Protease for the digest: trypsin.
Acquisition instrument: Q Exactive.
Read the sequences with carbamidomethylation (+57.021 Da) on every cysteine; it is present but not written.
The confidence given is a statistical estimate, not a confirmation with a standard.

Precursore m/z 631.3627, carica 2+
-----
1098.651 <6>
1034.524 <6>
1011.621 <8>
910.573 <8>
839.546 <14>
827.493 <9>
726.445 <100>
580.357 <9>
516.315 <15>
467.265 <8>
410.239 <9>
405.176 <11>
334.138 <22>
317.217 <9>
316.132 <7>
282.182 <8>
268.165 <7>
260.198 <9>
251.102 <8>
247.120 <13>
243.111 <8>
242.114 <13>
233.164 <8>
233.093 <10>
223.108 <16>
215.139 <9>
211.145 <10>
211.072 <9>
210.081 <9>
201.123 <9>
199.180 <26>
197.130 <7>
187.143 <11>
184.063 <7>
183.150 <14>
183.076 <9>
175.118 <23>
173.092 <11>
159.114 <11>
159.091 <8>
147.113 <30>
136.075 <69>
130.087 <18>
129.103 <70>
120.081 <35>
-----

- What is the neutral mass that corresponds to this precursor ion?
  1260.711 Da, found by subtracting 1.00728 from the m/z and multiplying the difference by 2.

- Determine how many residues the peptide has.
  A total of 12 residues.

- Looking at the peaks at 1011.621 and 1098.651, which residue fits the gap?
  The distance between the peaks is 87.030, which fits the residue mass of serine (S), 87.032.

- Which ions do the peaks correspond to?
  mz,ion
147.113,y1 +K
260.198,y2 +I
317.217,y3 +G
516.315,y5 +AQ
726.445,y7 +PL
839.546,y8 +L
910.573,y9 +A
1011.621,y10 +T
1098.651,y11 +S
251.102,b2 +YS
129.103,y1-H2O
130.087,y1-NH3
233.093,b2-H2O
334.138,b3-H2O
405.176,b4-H2O
223.108,a2
173.092,internal TA
183.150,internal LP-CO
211.145,internal LP
282.182,internal ALP
410.239,internal PLAQ
467.265,internal PLAQG
136.075,immonium Y

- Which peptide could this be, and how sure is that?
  {"YSTALPLAQGIK": "99%"}

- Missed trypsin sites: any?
  Zero.

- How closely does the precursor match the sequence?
  The expected m/z is 631.3612, making the error +2.4 ppm.